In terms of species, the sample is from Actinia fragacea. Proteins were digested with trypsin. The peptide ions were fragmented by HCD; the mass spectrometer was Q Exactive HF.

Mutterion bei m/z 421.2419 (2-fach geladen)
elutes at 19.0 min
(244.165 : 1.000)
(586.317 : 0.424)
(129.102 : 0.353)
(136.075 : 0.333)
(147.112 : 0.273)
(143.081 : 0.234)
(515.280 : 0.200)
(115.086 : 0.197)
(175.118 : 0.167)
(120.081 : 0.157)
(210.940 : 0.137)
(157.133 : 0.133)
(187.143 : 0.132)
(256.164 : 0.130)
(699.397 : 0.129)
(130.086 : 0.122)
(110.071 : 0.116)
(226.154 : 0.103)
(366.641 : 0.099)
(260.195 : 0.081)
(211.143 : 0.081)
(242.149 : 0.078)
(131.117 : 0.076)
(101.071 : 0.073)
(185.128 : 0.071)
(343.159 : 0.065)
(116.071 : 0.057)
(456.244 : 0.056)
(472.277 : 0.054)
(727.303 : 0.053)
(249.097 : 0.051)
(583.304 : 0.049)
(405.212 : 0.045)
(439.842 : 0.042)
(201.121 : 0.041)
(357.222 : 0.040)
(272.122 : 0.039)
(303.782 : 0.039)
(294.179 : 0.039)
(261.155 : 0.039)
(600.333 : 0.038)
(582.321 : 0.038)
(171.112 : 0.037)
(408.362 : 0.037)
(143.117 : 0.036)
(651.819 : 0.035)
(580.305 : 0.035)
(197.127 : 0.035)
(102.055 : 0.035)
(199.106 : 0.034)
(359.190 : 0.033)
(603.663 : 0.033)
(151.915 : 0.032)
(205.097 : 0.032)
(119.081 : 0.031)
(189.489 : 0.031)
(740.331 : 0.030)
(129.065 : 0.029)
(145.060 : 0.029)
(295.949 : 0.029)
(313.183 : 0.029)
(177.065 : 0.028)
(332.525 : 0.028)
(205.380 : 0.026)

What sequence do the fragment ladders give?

For precursor m/z 421.2419 and charge 2+: neutral mass 840.469 Da.

Start at 19.018 (water plus a proton) and follow the y series from the C-terminus:
y1 147.112: +128.094 = K
y2 244.165: +97.053 = P
y3 359.190: +115.025 = D
y ion 515.280: +156.090 = possibly R, or G + V
y ion 586.317: +71.037 = A
y ion 699.397: +113.080 = L/I
The whole peptide (MH+) lies 142.08 above the last y ion, matching a mass that would fit A + A

Stepping through the b ions from the N-terminus, beginning from a proton (1.007):
b2 143.081: +142.074 = a mass that would fit A + A
b3 256.164: +113.083 = L/I

From these steps alone: [gap 142.074]LA[gap 156.090]DPK. L stands for leucine or isoleucine, which have the same mass.

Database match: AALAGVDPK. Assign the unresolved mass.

AA accounts for the 142.074 gap (calc. 142.074).
GV accounts for the 156.090 gap (calc. 156.090).
Whole peptide: calculated 840.471 Da, measured 840.469.

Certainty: 0.99
Assignments:
101.07 int AG-CO
115.09 a2
129.07 int AG
129.10 y1-H2O
130.09 y1-NH3
143.08 b2
147.11 y1
157.13 int AL-CO
185.13 int AL
226.15 y2-H2O
242.15 int LAG
244.17 y2
256.16 b3
272.12 int GVD
313.18 int ALAG
343.16 int AGVD
359.19 y3
515.28 y5
580.31 b7-H2O
586.32 y6
699.40 y7